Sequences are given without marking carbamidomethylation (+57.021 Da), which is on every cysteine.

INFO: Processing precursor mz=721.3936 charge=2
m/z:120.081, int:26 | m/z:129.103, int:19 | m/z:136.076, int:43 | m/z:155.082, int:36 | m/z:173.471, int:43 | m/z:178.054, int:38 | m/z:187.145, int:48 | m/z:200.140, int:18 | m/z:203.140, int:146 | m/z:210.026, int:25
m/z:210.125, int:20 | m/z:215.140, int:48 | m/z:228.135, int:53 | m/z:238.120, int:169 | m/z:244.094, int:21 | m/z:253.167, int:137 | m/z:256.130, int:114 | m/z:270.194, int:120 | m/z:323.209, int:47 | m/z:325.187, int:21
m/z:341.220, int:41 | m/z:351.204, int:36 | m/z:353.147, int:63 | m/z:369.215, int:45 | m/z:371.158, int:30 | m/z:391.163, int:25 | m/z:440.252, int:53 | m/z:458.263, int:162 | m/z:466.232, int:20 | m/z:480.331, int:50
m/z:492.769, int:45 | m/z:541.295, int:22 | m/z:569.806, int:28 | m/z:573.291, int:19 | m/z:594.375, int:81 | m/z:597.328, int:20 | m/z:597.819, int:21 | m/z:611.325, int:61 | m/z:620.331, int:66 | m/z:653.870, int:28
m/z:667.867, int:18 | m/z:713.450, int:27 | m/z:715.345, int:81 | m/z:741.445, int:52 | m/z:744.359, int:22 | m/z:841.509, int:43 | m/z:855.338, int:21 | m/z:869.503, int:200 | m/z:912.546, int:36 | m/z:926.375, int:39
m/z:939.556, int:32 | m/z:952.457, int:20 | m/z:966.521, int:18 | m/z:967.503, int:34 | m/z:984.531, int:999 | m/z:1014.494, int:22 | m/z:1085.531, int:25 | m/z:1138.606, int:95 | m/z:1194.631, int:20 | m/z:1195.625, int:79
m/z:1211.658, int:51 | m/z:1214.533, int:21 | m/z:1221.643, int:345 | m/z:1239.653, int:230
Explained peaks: 203.140 -> y2 +IA, 458.263 -> y5 +PGT, 573.291 -> y6 +D, 270.194 -> b2 +LR, 480.331 -> b4 +PI, 594.375 -> b5 +N, 741.445 -> b6 +F, 869.503 -> b7 +Q, 984.531 -> b8 +D, 492.769 -> b8^2, 541.295 -> b9^2 +P, 1138.606 -> b10 +G, 569.806 -> b10^2, 1239.653 -> b11 +T, 620.331 -> b11^2, 440.252 -> y5-18, 253.167 -> b2-17, 966.521 -> b8-18, 967.503 -> b8-17, 1221.643 -> b11-18, 611.325 -> b11-18^2, 667.867 -> b12-18^2, 713.450 -> a6, 841.509 -> a7, 1211.658 -> a11, 155.082 -> internal PG, 187.145 -> internal TI-28, 200.140 -> internal IN-28, 215.140 -> internal TI, 228.135 -> internal IN, 238.120 -> internal PGT-18, 244.094 -> internal QD, 256.130 -> internal PGT, 325.187 -> internal PIN, 369.215 -> internal PGTI, 371.158 -> internal DPGT, 391.163 -> internal FQD, 715.345 -> internal PINFQD, 120.081 -> F immonium
Interpretation: LRPINFQDPGTIA - secure, 99%
Modifications: none | Monoisotopic mass: 1440.7725 Da | Error: +0.1 ppm | Share of listed intensity explained: 83% | Bond coverage: 9 of 12 | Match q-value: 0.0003 | Organism: Kuenenia stuttgartiensis | Peptide ends: one end was not made by the enzyme | Order not shown by the fragments: L1-R2, P3-I4, I12-A13

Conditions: The sample was sourced from Candidatus Kuenenia stuttgartensis. Digestion of the proteins employed trypsin. MS instrument: Orbitrap Fusion | fragmentation: HCD.